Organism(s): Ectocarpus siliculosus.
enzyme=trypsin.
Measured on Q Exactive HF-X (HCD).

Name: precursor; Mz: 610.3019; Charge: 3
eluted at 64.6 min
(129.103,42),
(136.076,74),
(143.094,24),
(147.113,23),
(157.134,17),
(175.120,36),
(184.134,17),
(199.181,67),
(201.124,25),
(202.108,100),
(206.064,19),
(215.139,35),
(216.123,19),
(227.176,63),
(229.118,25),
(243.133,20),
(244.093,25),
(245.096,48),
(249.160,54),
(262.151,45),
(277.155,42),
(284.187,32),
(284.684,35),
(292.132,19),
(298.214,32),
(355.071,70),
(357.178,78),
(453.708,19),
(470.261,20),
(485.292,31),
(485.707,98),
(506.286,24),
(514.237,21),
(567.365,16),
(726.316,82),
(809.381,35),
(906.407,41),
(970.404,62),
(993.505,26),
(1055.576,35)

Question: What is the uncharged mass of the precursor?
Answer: From (m/z − 1.00728) × 3 we get 1827.884 Da.

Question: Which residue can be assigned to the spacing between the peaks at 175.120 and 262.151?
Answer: Between the peaks lies a gap of 87.031, matching serine (S), for which the residue mass is 87.032.

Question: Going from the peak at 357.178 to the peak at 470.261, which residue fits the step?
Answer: The gap equals 113.083 and corresponds to leucine or isoleucine (L/I), which has a residue mass of 113.084.

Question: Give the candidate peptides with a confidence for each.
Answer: LDQLIYIPM(ox)PDHDSR
ID confidence: 99%
Lower-ranked matches: none in contention

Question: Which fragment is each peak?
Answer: 136.076 [immonium Y]; 175.120 [y1]; 201.124 [a2]; 229.118 [b2]; 262.151 [y2]; 357.178 [b3]; 453.708 [y8-CH4SO++]; 470.261 [b4]; 485.707 [y8++]; 514.237 [y4]; 726.316 [y6]; 906.407 [y8-CH4SO]; 970.404 [y8]